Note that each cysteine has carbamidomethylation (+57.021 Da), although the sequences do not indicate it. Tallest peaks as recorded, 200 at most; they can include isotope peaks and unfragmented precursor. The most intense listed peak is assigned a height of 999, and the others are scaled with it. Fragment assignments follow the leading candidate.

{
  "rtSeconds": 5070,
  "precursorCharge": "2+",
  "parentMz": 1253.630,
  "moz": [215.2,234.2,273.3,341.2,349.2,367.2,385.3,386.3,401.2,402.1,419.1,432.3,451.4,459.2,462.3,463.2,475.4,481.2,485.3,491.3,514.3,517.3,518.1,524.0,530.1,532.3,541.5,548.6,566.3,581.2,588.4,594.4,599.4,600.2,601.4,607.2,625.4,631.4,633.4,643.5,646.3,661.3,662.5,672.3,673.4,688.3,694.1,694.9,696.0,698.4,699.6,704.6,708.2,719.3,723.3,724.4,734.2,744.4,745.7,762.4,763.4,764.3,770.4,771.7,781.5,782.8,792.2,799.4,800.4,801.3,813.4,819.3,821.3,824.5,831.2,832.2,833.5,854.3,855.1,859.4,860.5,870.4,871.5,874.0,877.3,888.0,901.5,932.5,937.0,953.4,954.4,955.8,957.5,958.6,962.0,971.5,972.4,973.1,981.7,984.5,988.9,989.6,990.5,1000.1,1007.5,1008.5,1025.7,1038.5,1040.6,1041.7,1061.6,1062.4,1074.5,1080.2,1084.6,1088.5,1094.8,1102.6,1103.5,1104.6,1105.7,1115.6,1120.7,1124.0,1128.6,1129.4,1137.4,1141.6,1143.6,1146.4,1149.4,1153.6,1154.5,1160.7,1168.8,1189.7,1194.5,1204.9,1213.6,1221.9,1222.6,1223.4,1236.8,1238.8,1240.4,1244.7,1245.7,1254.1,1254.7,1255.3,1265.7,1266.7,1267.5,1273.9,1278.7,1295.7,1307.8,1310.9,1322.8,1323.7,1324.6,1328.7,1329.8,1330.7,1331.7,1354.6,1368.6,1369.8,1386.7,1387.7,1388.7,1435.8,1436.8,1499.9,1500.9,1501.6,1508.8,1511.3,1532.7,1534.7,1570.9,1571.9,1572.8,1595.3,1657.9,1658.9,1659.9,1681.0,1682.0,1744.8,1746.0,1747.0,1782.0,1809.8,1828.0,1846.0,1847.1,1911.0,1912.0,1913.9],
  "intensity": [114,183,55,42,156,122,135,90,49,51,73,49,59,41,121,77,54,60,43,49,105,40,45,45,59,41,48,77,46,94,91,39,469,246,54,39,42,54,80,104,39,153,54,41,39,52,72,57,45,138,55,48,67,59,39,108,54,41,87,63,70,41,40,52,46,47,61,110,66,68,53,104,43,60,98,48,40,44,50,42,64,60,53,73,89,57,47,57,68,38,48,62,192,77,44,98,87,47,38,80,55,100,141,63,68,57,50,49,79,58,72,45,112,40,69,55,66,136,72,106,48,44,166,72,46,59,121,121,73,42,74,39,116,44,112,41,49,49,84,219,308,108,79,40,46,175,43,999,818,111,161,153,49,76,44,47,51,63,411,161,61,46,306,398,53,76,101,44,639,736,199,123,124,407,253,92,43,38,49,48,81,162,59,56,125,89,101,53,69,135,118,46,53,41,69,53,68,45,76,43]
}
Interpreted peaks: y2 = 234.2; y3 = 349.2; y4 = 462.3; y5 = 599.4; y6 = 698.4; y7 = 799.4; y8 = 870.4; y9 = 957.5; y10 = 1104.6; y12 = 1329.8; y13 = 1386.7; y13++ = 694.1; y14 = 1499.9; y15 = 1570.9; y16 = 1657.9; y17 = 1744.8; y18 = 1846.0; y20++ = 1061.6; y22++ = 1168.8; b4 = 385.3; b5 = 532.3; b6 = 661.3; b7 = 762.4; b10 = 1007.5; b11 = 1120.7; y7-H2O = 781.5; b4-H2O = 367.2; b5-H2O = 514.3; b6-H2O = 643.5; b7-H2O = 744.4; b10-H2O = 989.6; b11-H2O = 1102.6; b15-NH3 = 1532.7; a6 = 633.4; parent-H2O++ = 1244.7; y5 13C = 600.2; y7 13C = 800.4; y9 13C = 958.6; b11-H2O 13C = 1103.5; y10 13C = 1105.7; y14 13C = 1500.9; y16 13C = 1658.9; y17 13C = 1746.0; y18 13C = 1847.1
Top hit: GLLTFETSSALGPQM(+15.99)SATVHLDSK - 99%
Elemental formula: C108H176N28O38S
Matched intensity: 31%
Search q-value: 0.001
Neutral mass: 2505.245 Da

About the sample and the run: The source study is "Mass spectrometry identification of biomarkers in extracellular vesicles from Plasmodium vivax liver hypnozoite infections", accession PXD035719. Sample details: material: plasma extracellular vesicles. Protein digestion was performed with trypsin. Instrument used: Orbitrap Fusion Lumos. Fragmentation used: HCD. Low-resolution MS/MS; allow 0.5 m/z on fragment masses.